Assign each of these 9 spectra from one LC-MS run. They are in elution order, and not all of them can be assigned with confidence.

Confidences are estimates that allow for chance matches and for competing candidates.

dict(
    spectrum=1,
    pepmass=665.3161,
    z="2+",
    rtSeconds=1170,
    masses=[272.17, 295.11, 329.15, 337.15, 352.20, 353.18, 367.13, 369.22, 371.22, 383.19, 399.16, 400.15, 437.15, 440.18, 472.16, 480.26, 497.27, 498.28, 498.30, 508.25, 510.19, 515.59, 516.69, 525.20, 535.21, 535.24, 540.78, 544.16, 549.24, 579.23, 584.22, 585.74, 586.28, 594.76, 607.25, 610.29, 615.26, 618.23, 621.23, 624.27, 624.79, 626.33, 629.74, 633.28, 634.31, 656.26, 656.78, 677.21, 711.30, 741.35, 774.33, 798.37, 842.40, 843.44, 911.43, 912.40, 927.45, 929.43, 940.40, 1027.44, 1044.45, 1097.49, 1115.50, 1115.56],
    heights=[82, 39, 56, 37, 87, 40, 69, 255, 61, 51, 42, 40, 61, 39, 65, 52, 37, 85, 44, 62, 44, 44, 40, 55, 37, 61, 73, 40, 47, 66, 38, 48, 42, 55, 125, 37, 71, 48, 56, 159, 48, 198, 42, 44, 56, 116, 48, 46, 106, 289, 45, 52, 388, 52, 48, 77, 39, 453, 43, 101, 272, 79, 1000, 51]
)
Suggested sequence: TLWPAAC[Carbamidomethyl]EEPR
Posterior probability: 0.80
Other possibilities: something else (0.20)
Neutral mass: 1328.618 Da
Marked peaks:
272.17 → y2
480.26 → b4-H2O
498.28 → b4
549.24 → y9-H2O^2
912.40 → y8-NH3
929.43 → b8
1097.49 → y9-H2O
1115.50 → y9

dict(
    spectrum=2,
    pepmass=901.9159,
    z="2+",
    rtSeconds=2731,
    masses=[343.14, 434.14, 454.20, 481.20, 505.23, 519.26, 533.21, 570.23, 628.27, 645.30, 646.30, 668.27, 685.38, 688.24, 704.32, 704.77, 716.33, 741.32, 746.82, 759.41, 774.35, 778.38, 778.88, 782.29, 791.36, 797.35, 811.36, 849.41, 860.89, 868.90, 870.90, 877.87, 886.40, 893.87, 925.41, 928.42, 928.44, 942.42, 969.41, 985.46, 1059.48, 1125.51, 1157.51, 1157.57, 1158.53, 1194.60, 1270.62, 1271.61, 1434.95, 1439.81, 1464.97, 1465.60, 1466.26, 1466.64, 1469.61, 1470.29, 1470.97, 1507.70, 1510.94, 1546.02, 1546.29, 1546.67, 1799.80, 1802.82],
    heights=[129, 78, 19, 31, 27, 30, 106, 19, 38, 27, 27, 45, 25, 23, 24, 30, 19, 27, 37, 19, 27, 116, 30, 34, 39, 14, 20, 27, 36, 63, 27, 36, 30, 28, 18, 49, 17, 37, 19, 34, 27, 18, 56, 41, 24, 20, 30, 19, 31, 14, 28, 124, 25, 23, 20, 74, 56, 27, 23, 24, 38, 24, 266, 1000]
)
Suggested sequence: SC[Carbamidomethyl]WVLTAGHC[Carbamidomethyl]IEQNK
Posterior probability: 0.99
Calculated mass: 1801.8240 Da; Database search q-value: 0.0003; Protein: trypsin (habp2, A0A8D0D7H9); Neutral mass: 1801.817 Da
Marked peaks:
434.14 → b3
533.21 → b4
646.30 → b5
774.35 → y6-NH3
778.38 → y13^2
791.36 → y6
849.41 → y14-H2O^2
928.42 → y7
985.46 → y8
1157.51 → y10
1270.62 → y11
1802.82 → parent

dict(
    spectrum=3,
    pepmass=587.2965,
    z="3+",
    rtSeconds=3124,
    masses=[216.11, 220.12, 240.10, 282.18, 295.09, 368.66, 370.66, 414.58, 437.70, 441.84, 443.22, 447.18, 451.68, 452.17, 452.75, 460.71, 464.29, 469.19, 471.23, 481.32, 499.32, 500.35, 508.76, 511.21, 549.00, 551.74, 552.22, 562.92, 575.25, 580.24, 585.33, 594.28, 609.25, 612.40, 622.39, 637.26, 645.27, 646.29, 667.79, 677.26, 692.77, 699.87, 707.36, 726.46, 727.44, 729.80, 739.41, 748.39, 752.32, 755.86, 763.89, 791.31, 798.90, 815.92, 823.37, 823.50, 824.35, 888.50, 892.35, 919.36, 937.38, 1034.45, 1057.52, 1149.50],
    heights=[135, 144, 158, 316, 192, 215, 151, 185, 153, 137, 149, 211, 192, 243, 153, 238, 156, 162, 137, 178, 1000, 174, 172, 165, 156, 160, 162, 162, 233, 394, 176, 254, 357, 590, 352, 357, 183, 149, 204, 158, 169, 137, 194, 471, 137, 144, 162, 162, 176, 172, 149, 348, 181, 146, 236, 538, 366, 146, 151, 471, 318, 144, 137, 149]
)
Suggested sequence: NDVNHGWNPNIPAIAK
Posterior probability: 0.90
Calculated mass: 1758.8802 Da; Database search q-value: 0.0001; Protein: Multiple inositol polyphosphate phosphatase 1 (LOC116055165, A0A8C9ZC02); Neutral mass: 1758.868 Da
Marked peaks:
282.18 → internal IPA
469.19 → b8^2
499.32 → y5
580.24 → b5
612.40 → y6
637.26 → b6
726.46 → y7
798.90 → b15-NH3^2
823.50 → y8
919.36 → b8-H2O
937.38 → b8
1034.45 → b9

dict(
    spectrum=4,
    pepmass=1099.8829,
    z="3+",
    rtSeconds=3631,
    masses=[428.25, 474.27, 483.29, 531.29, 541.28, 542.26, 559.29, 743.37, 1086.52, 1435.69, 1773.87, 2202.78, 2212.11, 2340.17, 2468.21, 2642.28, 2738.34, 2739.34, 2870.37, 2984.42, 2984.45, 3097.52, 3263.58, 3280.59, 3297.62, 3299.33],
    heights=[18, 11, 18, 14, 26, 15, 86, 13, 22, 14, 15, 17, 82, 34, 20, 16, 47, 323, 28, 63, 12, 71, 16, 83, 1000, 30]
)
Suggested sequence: VTINMPSSQQPQTITAETTQADLRPDQQAK
Posterior probability: 0.90
Calculated mass: 3296.6307 Da; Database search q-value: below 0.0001; Protein: Complement component c3b, tandem duplicate 2 (LOC116065646, A0A8C9XMR8); Neutral mass: 3296.627 Da
Marked peaks:
428.25 → b4
474.27 → y4
531.29 → a5
541.28 → b5-H2O
542.26 → b5-NH3
559.29 → b5
743.37 → b7
1086.52 → b10
1435.69 → y26^2
2212.11 → y20
2340.17 → y21
2468.21 → y22
2642.28 → y24
2739.34 → y25
2870.37 → y26
2984.45 → y27
3097.52 → y28
3297.62 → parent

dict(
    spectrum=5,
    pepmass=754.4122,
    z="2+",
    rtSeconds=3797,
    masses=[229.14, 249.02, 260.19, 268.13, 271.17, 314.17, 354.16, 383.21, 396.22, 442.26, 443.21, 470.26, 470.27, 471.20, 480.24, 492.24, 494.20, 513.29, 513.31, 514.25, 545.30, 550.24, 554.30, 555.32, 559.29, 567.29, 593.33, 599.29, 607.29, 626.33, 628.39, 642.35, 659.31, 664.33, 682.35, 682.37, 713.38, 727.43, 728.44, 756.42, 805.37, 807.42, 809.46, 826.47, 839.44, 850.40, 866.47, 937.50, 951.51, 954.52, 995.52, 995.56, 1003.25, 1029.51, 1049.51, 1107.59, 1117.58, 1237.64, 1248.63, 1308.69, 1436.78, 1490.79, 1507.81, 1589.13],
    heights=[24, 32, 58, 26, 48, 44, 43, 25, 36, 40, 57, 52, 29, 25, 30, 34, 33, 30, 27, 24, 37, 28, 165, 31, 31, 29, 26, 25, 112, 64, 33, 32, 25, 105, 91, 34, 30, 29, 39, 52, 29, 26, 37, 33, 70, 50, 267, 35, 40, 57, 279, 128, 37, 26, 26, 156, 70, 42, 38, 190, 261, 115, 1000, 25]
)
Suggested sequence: AKAELELAQYMLK
Posterior probability: 0.99
Calculated mass: 1506.8116 Da; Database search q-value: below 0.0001; Protein: Complement component C8 beta chain (LOC116045616, A0A8D0AA01); Neutral mass: 1506.810 Da
Marked peaks:
260.19 → y2
271.17 → b3
314.17 → internal AEL
442.26 → internal KAEL
443.21 → internal AELE
513.31 → b5
554.30 → y4
559.29 → b10^2
642.35 → b6
682.35 → y5
826.47 → b8
866.47 → y7
937.50 → b9-NH3
954.52 → b9
995.52 → y8
1117.58 → b10
1237.64 → y10
1248.63 → b11
1308.69 → y11
1436.78 → y12
1507.81 → parent

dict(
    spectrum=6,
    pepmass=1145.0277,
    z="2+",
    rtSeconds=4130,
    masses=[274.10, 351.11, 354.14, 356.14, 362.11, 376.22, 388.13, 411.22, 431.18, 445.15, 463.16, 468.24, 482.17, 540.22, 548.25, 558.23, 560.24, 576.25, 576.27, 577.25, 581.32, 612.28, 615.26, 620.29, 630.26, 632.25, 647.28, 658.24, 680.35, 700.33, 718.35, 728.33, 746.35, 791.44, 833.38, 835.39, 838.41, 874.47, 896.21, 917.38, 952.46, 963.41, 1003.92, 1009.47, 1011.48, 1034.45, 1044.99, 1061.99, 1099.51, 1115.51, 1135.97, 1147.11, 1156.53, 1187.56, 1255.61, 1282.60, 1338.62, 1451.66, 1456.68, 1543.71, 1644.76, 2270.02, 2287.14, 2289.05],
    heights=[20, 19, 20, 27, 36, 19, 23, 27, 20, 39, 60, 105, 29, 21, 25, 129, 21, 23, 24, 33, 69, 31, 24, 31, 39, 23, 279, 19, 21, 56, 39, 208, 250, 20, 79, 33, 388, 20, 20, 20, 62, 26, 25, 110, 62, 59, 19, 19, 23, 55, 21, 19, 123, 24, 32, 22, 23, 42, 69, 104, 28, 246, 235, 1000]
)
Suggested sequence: NSC[Carbamidomethyl]TIAVSNSVFGNPC[Carbamidomethyl]IGTYK
Posterior probability: 0.99
Calculated mass: 2288.0566 Da; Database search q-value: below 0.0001; Protein: SUEL-type lectin domain-containing protein (LOC116040851, A0A8C9X691); Neutral mass: 2288.041 Da
Marked peaks:
362.11 → b3
411.22 → y3
445.15 → b4-H2O
463.16 → b4
468.24 → y4
548.25 → a5
558.23 → b5-H2O
576.25 → b5
581.32 → y5
630.26 → b6-NH3
647.28 → b6
718.35 → a7
728.33 → b7-H2O
746.35 → b7
833.38 → b8
838.41 → y7
952.46 → y8
1009.47 → y9
1034.45 → b10
1115.51 → b11-H2O
1156.53 → y10
1255.61 → y11
1451.66 → b14
1456.68 → y13
1543.71 → y14
2289.05 → parent

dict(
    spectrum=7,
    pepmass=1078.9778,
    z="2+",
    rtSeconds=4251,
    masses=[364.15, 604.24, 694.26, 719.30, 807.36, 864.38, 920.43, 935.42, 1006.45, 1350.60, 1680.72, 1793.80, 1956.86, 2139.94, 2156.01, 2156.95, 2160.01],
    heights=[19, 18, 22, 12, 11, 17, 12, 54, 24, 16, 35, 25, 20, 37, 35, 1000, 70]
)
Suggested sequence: AEYISDGALC[Carbamidomethyl]AAAFLHC[Carbamidomethyl]C[Carbamidomethyl]K
Posterior probability: 0.99
Calculated mass: 2155.9489 Da; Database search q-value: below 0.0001; Protein: Complement C3-like (LOC116058019, A0A8C9YVH1); Neutral mass: 2155.941 Da
Marked peaks:
364.15 → b3
864.38 → y6
920.43 → b9
935.42 → y7
1006.45 → y8
1350.60 → y11
1680.72 → y15
1793.80 → y16
1956.86 → y17
2156.95 → parent

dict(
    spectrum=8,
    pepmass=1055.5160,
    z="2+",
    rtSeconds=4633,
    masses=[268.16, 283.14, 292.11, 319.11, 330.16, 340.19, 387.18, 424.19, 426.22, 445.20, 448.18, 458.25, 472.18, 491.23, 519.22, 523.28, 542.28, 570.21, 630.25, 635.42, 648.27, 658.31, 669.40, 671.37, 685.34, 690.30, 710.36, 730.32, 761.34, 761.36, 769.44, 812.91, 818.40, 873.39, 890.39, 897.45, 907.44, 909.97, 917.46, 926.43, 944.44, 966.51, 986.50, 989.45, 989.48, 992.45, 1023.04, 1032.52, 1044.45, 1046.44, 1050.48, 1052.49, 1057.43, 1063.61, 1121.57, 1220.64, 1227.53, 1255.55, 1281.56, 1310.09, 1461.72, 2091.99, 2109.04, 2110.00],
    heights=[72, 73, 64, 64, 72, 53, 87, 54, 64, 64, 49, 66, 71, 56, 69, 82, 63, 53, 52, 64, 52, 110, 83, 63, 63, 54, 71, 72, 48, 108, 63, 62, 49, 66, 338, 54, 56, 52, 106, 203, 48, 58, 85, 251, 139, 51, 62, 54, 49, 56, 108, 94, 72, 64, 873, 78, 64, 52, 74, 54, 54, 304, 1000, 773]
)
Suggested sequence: ASC[Carbamidomethyl]TVEIEVPQTC[Carbamidomethyl]SFIIR
Posterior probability: 0.90
Calculated mass: 2109.0235 Da; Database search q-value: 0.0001; Protein: Apolipoprotein B (apobb.1, A0A8C9X489); Neutral mass: 2109.017 Da
Marked peaks:
319.11 → b3
330.16 → internal TVE
448.18 → internal SC[Carbamidomethyl]TV
491.23 → a5
519.22 → b5
630.25 → b6-H2O
648.27 → b6
761.34 → b7
890.39 → b8
989.45 → b9
1121.57 → y9
1220.64 → y10

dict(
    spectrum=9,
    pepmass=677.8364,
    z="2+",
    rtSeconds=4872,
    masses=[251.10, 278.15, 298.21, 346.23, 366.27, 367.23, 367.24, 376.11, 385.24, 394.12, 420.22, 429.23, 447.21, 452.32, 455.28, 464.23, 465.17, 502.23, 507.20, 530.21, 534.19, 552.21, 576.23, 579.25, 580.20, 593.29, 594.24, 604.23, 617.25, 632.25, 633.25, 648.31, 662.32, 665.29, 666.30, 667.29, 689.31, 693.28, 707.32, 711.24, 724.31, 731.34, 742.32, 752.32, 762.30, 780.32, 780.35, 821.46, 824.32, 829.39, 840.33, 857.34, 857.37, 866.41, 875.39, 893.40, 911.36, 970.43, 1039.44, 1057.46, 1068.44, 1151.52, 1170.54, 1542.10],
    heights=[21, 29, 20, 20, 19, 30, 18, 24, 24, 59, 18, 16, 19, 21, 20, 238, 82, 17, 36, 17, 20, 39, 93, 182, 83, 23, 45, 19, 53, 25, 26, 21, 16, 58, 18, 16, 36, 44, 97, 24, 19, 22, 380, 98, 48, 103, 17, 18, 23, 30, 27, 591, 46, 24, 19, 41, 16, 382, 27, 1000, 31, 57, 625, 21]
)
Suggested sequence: AILSLDYDWMK
Posterior probability: 0.99
Calculated mass: 1353.6639 Da; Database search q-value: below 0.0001; Protein: Very low-density lipoprotein receptor-like (lrp13, A0A8C9ZWA4); Neutral mass: 1353.658 Da
Marked peaks:
278.15 → y2
367.23 → b4-H2O
385.24 → b4
394.12 → internal DYD
429.23 → internal LSLD
464.23 → y3
465.17 → internal YDW
507.20 → internal LDYD
579.25 → y4
580.20 → internal DYDW
724.31 → y5-H2O
742.32 → y5
840.33 → y6-NH3
857.34 → y6
970.43 → y7
1039.44 → y8-H2O
1057.46 → y8
1170.54 → y9

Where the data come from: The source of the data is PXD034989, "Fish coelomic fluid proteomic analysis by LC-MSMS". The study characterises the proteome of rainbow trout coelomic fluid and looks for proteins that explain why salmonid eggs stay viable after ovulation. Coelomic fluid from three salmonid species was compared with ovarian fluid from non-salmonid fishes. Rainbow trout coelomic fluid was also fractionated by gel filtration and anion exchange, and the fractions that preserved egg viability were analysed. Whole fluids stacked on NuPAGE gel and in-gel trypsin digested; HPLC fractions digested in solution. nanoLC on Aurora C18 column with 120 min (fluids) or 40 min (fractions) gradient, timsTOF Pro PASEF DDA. Digestion was done with trypsin. Mass spectrometer: timsTOF Pro.